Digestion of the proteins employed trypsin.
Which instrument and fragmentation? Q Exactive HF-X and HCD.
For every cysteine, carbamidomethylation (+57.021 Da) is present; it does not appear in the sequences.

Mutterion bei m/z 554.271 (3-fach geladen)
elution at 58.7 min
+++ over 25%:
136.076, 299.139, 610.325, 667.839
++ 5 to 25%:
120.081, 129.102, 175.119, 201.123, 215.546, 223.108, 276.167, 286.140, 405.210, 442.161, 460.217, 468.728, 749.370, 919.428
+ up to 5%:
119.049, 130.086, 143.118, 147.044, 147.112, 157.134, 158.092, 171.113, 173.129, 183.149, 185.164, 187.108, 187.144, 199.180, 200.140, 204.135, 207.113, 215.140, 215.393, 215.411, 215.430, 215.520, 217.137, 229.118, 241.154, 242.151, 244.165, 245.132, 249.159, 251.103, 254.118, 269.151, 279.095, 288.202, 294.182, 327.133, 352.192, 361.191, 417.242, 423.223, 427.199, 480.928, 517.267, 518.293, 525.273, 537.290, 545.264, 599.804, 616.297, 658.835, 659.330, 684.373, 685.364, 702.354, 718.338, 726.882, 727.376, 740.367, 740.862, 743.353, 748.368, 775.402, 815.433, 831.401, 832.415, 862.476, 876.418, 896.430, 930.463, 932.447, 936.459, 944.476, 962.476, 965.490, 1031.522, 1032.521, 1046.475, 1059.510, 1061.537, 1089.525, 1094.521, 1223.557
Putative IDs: {"YYDLGLPYRDETR": "99%"}
Modified residues: none | Matched intensity: 73% | Backbone bonds with an ion: 8 of 12 | Stretches of unproven order: L4-G5, P7-D10
Identified fragments: imm. Y 136.076, int LG-CO 143.118, y1-NH3 158.092, int LG 171.113, y1 175.119, int DL-CO 201.123, int DL 229.118, int YD-CO 251.103, y2 276.167, int YD 279.095, int DLG 286.140, a2 299.139, b2 327.133, y3 405.210, b3 442.161, y7-NH3(2+) 460.217, y7(2+) 468.728, y8(2+) 525.273, y10(2+) 610.325, y11-H2O(2+) 658.835, y11-NH3(2+) 659.330, y11(2+) 667.839, y12-H2O(2+) 740.367, y12-NH3(2+) 740.862, y12(2+) 749.370, y7-NH3 919.428, y7 936.459, y8-H2O 1031.522, y8-H2O+i 1032.521, y9-NH3 1089.525